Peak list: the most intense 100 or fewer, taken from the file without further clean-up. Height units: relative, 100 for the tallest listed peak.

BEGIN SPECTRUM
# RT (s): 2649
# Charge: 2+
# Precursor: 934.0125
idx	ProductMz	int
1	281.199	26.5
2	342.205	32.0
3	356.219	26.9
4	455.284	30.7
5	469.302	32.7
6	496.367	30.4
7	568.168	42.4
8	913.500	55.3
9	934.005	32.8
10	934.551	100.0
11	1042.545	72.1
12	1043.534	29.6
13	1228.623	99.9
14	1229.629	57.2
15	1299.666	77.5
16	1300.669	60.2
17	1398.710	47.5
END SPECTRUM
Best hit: LLLEVAWEALEDAGLPK (prob. 90%)
Elemental formula: C87H139N19O26; Explained intensity: 64%; Bonds covered: 5 of 16; Order taken from the database: L1-E4, A9-K17
Fragment ions: LEV internal = 342.21, LLE internal = 356.22, LLEV internal = 455.28, b(4) = 469.30, y(9) = 913.50, y(10) = 1042.55, y(11) = 1228.62, y(11) iso1 = 1229.63, y(12) = 1299.67, y(12) iso1 = 1300.67

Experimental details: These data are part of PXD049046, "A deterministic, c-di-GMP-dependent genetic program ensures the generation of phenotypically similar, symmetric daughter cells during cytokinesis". Source organism: Myxococcus xanthus. Conditions of this sample: material: cells; treatment: biotin 100 µM and cephalexin 35 µg/ml; time: 4 h; medium: 1% CTT liquid medium; extract: streptavidin enrichment of biotinylated proteins, on-bead tryptic digest. Protein cleavage by trypsin. Mass spectrometer Orbitrap Exploris 480, fragmentation HCD.